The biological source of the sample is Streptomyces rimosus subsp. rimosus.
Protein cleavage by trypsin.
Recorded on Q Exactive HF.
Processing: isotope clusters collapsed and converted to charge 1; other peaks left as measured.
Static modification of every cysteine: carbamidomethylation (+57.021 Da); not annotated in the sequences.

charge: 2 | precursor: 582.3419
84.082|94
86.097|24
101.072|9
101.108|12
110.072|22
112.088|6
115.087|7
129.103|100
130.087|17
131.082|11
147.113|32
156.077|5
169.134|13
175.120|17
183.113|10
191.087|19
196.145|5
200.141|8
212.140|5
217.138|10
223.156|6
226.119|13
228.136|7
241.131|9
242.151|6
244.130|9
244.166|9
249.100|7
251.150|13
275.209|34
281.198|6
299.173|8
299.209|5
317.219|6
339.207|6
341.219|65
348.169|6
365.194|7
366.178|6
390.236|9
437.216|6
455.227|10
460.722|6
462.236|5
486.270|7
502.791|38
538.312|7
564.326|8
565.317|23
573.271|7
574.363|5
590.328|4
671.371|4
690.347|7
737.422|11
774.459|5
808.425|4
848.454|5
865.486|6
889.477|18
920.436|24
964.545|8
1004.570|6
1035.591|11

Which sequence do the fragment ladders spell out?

The 2+ precursor at m/z 582.3419 corresponds to a neutral mass of 1162.669 Da.

y-ion series, C-terminus onward, starting at 19.018 (water plus a proton):
y1 147.113: +128.095 = K
y2 275.209: +128.096 = K
y3 390.236: +115.027 = D
y5 574.363: +184.127 = perhaps A + L/I (order unknown)
y6 737.422: +163.059 = Y
y7 865.486: +128.064 = Q
y8 964.545: +99.059 = V
y9 1035.591: +71.046 = A
From the last y ion to the intact peptide (MH+): 128.09 = K

b series from the N-terminal end, starting value H+ (1.007):
b2 200.141: +199.134 = perhaps A + K (order unknown)
b3 299.209: +99.068 = V
b5 590.328: +291.119 = perhaps Q + Y (order unknown)
b7 774.459: +184.131 = perhaps A + L/I (order unknown)
b8 889.477: +115.018 = D
What is left from the last b ion to MH+ less water: 256.19 = perhaps K + K

Combined: KAVQY(184.131 Da)DKK. These steps give only the mass of each gap.

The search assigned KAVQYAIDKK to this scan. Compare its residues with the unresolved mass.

AI weighs 184.121, for the gap of 184.131.
Total: 1162.671 Da calculated, 1162.669 Da from the precursor.

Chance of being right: 99%
Fragment annotation:
y1 147.113
y2 275.209
y3 390.236
y5 574.363
y6 737.422
y7 865.486
y8 964.545
y9 1035.591
b2 200.141
b3 299.209
b5 590.328
b7 774.459
b8 889.477
y1-H2O 129.103
y1-NH3 130.087
y7-NH3 848.454
b2-NH3 183.113
b3-H2O 281.198
a1 101.108
internal AVQ 299.173
internal AVQY 462.236
imm. K-NH3 84.082
imm. L/I 86.097
imm. Q 101.072